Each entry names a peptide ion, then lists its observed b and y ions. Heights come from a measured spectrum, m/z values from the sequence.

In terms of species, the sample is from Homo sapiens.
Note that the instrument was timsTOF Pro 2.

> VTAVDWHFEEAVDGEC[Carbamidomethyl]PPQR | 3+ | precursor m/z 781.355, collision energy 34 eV
272.1605 290 b3
329.1605 747 y5++
400.2303 423 y3
479.7060 523 y8++
486.2558 309 b5
497.2831 999 y4
543.2562 471 b9++
607.7775 338 b10++
629.2800 176 y11++
643.2960 447 b11++
657.3137 262 y5
692.8303 357 b12++
750.3437 304 b13++
778.8544 276 b14++
786.3563 338 y6
809.3940 276 b7
843.3757 228 b15++
843.3777 400 y7
928.9047 409 y15++
958.4047 181 y8
986.4182 523 y16++
1035.9524 509 y17++
1057.4731 52 y9
1071.4709 195 y18++
1085.5051 100 b9
1121.9948 247 y19++
1128.5103 200 y10
1214.5476 243 b10
1257.5529 419 y11
1285.5848 228 b11
1386.5955 143 y12

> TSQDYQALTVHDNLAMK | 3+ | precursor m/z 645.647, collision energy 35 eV
278.1533 514 y2
317.1456 601 b3
349.1904 739 y3
414.7053 999 y7++
432.1725 601 b4
462.2745 478 y4
514.7633 709 y9++
571.3054 594 y10++
576.3174 282 y5
606.8239 543 y11++
670.8532 565 y12++
691.3444 572 y6
723.2944 188 b6
752.3848 847 y13++
793.8759 319 b14++
809.8983 514 y14++
828.4033 818 y7
829.3945 413 b15++
873.9276 413 y15++
907.4156 224 b8
917.4436 442 y16++
927.4717 398 y8
1028.5193 739 y9
1141.6034 362 y10
1212.6405 427 y11
1340.6991 174 y12

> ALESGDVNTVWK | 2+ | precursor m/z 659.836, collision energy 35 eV
314.1711 376 b3
333.1921 309 y2
432.2605 382 y3
533.3082 51 y4
573.2515 573 b6
647.3511 517 y5
746.4196 51 y6
786.3628 443 b8
861.4465 51 y7
918.4680 438 y8
986.4789 264 b10
1005.5000 999 y9
1134.5426 253 y10
1172.5582 146 b11
1247.6266 230 y11

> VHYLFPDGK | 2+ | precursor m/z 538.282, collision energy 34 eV
237.1346 534 b2
319.1612 895 y3
400.1979 639 b3
416.2140 627 y4
513.2820 871 b4
563.2824 999 y5
660.3504 302 b5
839.4298 720 y7

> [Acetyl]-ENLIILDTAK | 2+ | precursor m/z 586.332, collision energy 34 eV
286.1034 213 b2
399.1874 187 b3
512.2715 89 b4
625.3555 120 b5
660.3926 999 y6
738.4396 129 b6
773.4767 208 y7
886.5608 172 y8

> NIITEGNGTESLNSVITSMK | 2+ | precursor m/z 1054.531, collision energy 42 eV
466.2330 919 y4
579.3171 999 y5
879.4604 650 y8
1208.6191 190 y11
1529.7441 682 b15
1537.7527 285 y15

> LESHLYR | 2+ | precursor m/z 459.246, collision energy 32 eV
330.1660 513 b3
338.1823 999 y2
451.2664 668 y3
467.2249 337 b4
588.3253 210 y4
675.3573 596 y5

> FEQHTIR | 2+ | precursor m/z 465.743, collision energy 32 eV
288.2030 357 y2
389.2507 706 y3
526.3096 578 y4
643.2834 250 b5
783.4108 999 y6

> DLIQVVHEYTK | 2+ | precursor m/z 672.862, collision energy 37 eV
229.1183 213 b2
411.2238 795 y3
470.2609 747 b4
540.2664 999 y4
677.3253 795 y5
776.3937 378 y6
805.4567 407 b7
875.4622 427 y7
934.4993 407 b8
1003.5208 572 y8
1097.5626 562 b9

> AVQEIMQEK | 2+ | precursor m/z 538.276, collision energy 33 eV
276.1554 187 y2
299.1714 316 b3
404.2140 177 y3
428.2140 235 b4
535.2545 999 y4
541.2980 112 b5
648.3385 418 y5
777.3811 367 y6
905.4397 173 y7
929.4397 221 b8

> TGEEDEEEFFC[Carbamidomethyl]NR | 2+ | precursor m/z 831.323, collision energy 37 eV
288.1190 999 b3
289.1619 681 y2
417.1616 575 b4
449.1925 704 y3
532.1885 386 b5
596.2609 545 y4
661.2311 295 b6
743.3293 991 y5
790.2737 166 b7
872.3719 439 y6
919.3163 379 b8
1001.4146 280 y7
1066.3848 379 b9
1130.4572 83 y8
1213.4531 379 b10
1245.4841 659 y9
1374.5266 492 y10